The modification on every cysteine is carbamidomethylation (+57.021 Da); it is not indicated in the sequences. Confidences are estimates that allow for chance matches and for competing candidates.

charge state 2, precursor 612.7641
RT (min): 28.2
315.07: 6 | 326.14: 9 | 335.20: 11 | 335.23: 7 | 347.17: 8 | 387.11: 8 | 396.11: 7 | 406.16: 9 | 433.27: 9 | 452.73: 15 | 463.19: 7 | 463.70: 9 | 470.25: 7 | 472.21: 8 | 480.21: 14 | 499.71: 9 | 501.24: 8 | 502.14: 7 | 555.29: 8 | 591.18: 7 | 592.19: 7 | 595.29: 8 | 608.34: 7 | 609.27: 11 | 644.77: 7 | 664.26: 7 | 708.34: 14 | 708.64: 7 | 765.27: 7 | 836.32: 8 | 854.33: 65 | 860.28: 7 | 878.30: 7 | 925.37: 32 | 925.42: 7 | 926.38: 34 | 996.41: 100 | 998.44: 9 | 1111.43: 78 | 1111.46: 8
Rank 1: IDAAY(ph)FETSK
Assignment confidence: 99%
Mods: phosphorylation on Y5; Molecular formula: C52H78N11O21P; Precursor error: +2.0 ppm; Explained intensity: 58%; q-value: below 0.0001; From protein: Gamma-tubulin complex component 3 (TUBGCP3, Q96CW5); Species: Homo sapiens; Measured neutral mass: 1223.514 Da; Order not fixed by the main ion series: Y5-E7, T8-K10
Explained peaks: 996.41 y8, 1111.43 y9, 854.33 y6, 926.38 y7 M+1, 925.37 y7, 335.20 y3, 836.32 y6-H2O, 591.18 AY(ph)FE internal, 463.19 y7++, 315.07 AY(ph) internal

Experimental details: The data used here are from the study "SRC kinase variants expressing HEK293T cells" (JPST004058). The sample was obtained from Homo sapiens. Experimental condition: strain: HEK293T; material: cell lysate; extract: TiO2 phosphopeptide enrichment. The protease used was trypsin.